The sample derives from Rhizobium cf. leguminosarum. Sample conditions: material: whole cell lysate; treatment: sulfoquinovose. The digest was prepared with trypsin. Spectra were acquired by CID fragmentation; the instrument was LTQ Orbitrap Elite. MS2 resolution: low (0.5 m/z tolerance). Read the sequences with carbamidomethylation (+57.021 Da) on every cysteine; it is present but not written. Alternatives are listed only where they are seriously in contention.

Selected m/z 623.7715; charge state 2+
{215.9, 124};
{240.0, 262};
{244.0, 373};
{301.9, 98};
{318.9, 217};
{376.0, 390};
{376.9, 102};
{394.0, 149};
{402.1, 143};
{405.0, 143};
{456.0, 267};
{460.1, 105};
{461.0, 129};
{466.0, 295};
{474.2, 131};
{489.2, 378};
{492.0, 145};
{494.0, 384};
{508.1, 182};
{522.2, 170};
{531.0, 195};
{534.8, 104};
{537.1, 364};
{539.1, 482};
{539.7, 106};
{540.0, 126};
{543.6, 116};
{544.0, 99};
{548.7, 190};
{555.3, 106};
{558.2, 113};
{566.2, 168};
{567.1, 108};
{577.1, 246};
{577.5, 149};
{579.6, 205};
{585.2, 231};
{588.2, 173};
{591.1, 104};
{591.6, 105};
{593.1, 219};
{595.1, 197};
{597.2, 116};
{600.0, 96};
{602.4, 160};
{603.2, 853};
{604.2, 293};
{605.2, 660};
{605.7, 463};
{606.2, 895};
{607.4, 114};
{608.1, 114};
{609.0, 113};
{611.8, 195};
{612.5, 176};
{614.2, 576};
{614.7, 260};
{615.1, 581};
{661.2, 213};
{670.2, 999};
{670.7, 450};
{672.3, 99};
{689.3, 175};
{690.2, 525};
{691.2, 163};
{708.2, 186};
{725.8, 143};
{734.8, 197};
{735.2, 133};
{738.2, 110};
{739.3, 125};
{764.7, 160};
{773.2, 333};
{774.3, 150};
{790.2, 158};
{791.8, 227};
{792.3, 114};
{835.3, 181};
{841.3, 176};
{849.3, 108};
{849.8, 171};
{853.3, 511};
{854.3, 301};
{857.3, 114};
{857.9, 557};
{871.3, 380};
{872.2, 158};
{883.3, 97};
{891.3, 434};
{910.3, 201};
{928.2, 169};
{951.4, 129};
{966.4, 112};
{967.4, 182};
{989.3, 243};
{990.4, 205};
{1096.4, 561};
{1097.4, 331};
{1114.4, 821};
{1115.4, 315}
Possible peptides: {"EKSEFSYGWN": "high"}
PTMs: none | Elemental formula: C57H75N13O19 | Calculated mass: 1245.5302 Da | Matched intensity: 28% | Bond coverage: 6 of 9 | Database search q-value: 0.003 | Termini: one end was not made by the enzyme
Fragment annotation: y2 +WN 318.9, y3 +G 376.0, y4 +Y 539.1, y6 +FS 773.2, y8 +SE 989.3, b4 474.2, b6 +FS 708.2, b7 +Y 871.3, b8 +G 928.2, b9 +W 1114.4, b2-18 240.0, b5-18 603.2, b6-18 690.2, b7-18 853.3, b8-18 910.3, parent-18(2+) 614.7, y3 iso1 376.9, y6 iso1 774.3, b7-18 iso1 854.3, b7 iso1 872.2, b9 iso1 1115.4